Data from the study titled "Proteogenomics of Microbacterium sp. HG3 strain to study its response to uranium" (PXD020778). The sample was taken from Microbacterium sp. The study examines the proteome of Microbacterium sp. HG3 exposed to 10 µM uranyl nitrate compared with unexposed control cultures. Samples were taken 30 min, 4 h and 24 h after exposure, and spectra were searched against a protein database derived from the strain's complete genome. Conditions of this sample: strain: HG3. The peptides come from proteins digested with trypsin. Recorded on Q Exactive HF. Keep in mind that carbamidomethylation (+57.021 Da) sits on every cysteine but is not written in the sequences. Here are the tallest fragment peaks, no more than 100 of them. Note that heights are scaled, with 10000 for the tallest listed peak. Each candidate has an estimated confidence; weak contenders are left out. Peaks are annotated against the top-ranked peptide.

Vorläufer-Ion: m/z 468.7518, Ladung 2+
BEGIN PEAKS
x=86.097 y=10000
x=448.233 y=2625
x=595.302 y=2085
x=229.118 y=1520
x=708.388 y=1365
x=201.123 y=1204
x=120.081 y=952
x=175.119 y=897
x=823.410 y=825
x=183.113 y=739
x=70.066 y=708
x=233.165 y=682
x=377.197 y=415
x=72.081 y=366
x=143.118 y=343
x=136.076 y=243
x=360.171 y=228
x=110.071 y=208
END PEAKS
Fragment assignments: {"L/I immonium": 86.097, "F immonium": 120.081, "y1": 175.119, "a2": 201.123, "b2": 229.118, "y3-17": 360.171, "y3": 377.197, "y4": 448.233, "y5": 595.302, "y6": 708.388, "y7": 823.410}
Peptide call: LDLFAMAR (confidence 0.99)
Mods: none; Molecular formula: C42H69N11O11S; Error: -0.9 ppm; Intensity explained: 87%; Bonds covered: 6 of 7; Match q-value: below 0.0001; Protein match: PF03932 family protein CutC (cutC, A0AAJ5VAC6); Precursor neutral mass: 935.489 Da; Stretches of unproven order: M6-A7